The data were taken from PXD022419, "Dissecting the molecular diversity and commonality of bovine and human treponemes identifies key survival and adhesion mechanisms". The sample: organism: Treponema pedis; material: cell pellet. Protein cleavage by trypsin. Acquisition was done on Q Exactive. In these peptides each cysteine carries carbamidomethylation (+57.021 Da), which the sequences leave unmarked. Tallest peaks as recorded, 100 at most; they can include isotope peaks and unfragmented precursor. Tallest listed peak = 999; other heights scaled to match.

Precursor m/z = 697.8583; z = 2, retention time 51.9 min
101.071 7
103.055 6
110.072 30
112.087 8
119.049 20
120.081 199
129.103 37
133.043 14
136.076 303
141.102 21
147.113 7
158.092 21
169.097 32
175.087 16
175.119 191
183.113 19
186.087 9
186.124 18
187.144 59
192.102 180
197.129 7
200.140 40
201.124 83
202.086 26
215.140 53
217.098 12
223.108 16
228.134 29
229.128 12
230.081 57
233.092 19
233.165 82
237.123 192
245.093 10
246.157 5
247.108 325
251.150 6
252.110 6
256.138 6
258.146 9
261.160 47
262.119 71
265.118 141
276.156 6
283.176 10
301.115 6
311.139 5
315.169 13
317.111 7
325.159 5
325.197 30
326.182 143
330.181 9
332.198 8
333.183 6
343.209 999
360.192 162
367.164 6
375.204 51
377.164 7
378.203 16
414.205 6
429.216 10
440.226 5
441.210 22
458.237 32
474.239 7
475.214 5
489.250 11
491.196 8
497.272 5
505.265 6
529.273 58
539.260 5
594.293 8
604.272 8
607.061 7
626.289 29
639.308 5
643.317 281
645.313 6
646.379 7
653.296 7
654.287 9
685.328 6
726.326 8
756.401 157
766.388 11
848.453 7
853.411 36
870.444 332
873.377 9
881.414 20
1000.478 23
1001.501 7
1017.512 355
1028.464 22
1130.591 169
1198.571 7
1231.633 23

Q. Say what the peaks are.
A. 175.119 (y1), 246.157 (y2), 343.209 (y3), 458.237 (y4), 529.273 (y5), 643.317 (y6), 756.401 (y7), 870.444 (y8), 1017.512 (y9), 1130.591 (y10), 265.118 (b2), 378.203 (b3), 639.308 (b5), 158.092 (y1-NH3), 229.128 (y2-NH3), 325.197 (y3-H2O), 326.182 (y3-NH3), 440.226 (y4-H2O), 441.210 (y4-NH3), 626.289 (y6-NH3), 853.411 (y8-NH3), 1000.478 (y9-NH3), 247.108 (b2-H2O), 360.192 (b3-H2O), 237.123 (a2), 141.102 (int(PA-CO)), 169.097 (int(PA)), 186.087 (int(NA)), 187.144 (int(TL-CO)), 197.129 (int(TL-H2O)), 200.140 (int(NI-CO)), 215.140 (int(TL)), 228.134 (int(NI)), 233.165 (int(LF-CO)), 261.160 (int(LF)), 262.119 (int(FN)), 301.115 (int(NAD)), 375.204 (int(LFN)), 489.250 (int(FNIN)), 112.087 (imm(R-NH3)), 120.081 (imm(F)), 136.076 (imm(Y))

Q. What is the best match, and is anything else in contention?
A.
1) YTLFNINADPAR [99%]
Another precursor seems to contribute: HLSDICFLEQPFVKDDK/3 at m/z 697.68, with 147.113 (y1), 251.150 (b2), 377.164 (y3), 505.265 (y4), 726.326 (b6), 848.453 (y7)